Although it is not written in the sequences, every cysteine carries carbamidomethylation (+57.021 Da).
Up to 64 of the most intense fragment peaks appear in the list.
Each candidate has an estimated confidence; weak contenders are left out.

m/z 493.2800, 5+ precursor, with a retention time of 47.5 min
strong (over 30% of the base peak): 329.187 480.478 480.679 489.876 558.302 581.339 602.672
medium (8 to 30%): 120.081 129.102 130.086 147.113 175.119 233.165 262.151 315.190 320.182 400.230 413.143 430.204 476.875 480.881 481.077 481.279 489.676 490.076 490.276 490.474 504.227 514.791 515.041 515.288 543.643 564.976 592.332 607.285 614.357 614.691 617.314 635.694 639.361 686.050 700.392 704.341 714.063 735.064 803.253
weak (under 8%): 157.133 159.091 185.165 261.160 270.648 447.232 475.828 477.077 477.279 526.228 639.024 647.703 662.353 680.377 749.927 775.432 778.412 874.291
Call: GTRDKVLIRIMVSRSEVDM(+15.99)LK
Reliability: 50%
Alternative assignments: GTRDKVLIRIM(+15.99)VSRSEVDMLK (40%)
The fragments leave the site open.
Measured neutral mass: 2461.364 Da
Annotated peaks under the best match: 147.113 y1 | 564.976 y14³⁺ | 602.672 y15³⁺ | 635.694 y16³⁺ | 430.204 b4 | 558.302 b5 | 329.187 b6²⁺ | 614.691 b16³⁺ | 647.703 b17³⁺ | 686.050 b18³⁺ | 735.064 b19³⁺ | 129.102 y1-H2O | 130.086 y1-NH3 | 270.648 b5-H2O²⁺ | 639.361 b6-H2O | 320.182 b6-H2O²⁺ | 480.478 p-CH4SO⁵⁺ | 489.676 p-H2O⁵⁺ | 489.876 p-NH3⁵⁺ | 400.230 int(RDK) | 480.679 p-CH4SO⁵⁺ iso1 | 480.881 p-CH4SO⁵⁺ iso2 | 481.077 p-CH4SO⁵⁺ iso3 | 490.076 p-NH3⁵⁺ iso1 | 490.276 p-NH3⁵⁺ iso2 | 490.474 p-NH3⁵⁺ iso3

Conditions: Material from Homo sapiens was analysed. The enzyme used for digestion was trypsin. Fragmentation = HCD.